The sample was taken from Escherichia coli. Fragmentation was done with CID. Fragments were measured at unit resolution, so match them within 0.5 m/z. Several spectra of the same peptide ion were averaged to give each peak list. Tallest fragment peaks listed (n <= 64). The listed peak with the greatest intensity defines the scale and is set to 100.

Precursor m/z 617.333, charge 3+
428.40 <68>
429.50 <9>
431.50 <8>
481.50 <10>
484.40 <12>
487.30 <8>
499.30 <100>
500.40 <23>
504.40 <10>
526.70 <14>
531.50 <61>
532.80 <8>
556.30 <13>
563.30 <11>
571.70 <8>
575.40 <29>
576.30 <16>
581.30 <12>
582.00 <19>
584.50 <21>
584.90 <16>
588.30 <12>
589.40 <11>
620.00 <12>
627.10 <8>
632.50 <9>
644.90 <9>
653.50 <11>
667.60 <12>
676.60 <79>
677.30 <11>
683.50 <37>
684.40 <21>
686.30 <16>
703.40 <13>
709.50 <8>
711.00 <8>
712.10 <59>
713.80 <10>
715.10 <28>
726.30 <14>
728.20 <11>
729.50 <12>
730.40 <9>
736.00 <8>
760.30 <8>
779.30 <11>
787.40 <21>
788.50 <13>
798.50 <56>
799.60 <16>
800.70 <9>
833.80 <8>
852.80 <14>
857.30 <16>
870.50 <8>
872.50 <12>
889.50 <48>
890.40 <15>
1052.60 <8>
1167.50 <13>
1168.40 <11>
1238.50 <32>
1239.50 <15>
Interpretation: LALWQNYYDALAPLAK - very strong
PTMs: none | Molecular formula: C89H132N20O23 | Explained intensity: 61% | From protein: dTDP-4-amino-4,6-dideoxygalactose transaminase (wecE, P27833) | Taxon: Escherichia coli | Residues whose order the peaks leave open: L1-A2, L3-W4, Q5-N6, A10-L11, L14-A15
Marked peaks: y4+ = 428.40 | y4+ iso1 = 429.50 | y9++ = 481.50 | b4+ = 484.40 | y5+ = 499.30 | y5+ iso1 = 500.40 | b8++ = 526.70 | b9-H2O++ = 575.40 | b9++ = 584.50 | y11++ or b10++ = 620.00 | b11++ = 676.60 | y7+ = 683.50 | y7+ iso1 = 684.40 | b6-NH3+ = 709.50 | b12++ = 712.10 | b6+ = 726.30 | b13++ = 760.30 | y8+ = 798.50 | y8+ iso1 = 799.60 | y14++ = 833.80 | b15++ = 852.80 | b7-NH3+ = 872.50 | b7+ = 889.50 | b7+ iso1 = 890.40 | b8+ = 1052.60 | b9+ = 1167.50 | b9+ iso1 = 1168.40 | b10+ or y11+ = 1238.50